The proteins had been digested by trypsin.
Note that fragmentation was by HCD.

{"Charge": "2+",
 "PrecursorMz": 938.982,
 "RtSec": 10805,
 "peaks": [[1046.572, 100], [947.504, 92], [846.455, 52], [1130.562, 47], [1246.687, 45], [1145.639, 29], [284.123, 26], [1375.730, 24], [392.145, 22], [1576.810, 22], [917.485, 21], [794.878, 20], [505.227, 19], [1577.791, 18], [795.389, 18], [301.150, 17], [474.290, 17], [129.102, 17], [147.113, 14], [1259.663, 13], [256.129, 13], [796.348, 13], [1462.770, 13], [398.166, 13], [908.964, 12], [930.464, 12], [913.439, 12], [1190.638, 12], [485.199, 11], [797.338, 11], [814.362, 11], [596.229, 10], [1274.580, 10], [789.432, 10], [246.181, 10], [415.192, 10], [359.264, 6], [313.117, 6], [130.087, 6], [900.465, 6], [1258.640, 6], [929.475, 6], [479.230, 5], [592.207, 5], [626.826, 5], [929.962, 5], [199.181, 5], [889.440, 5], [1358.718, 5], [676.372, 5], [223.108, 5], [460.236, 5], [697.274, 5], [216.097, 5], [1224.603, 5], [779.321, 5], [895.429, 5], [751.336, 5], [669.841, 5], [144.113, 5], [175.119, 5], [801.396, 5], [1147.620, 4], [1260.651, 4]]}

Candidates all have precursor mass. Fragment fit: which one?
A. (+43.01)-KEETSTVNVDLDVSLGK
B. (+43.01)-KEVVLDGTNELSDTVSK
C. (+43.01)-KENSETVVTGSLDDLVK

Best fit: C
How many b and y ions does each candidate match? 5 for A, 3 for B and 15 for C.

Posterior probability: 99%
Marked peaks:
y1-H2O 129.102
y1-NH3 130.087
a1 144.113
y1 147.113
y2 246.181
b2-NH3 284.123
b2 301.150
y3 359.264
b3-NH3 398.166
b3 415.192
y4 474.290
b4-NH3 485.199
b14-NH3++ 751.336
y7 789.432
b7-NH3 814.362
y8 846.455
prec-H2O++ 929.962
y9 947.504
y10 1046.572
y11 1145.639
y12 1246.687
y13-NH3 1358.718
y13 1375.730
y14 1462.770
y15 1576.810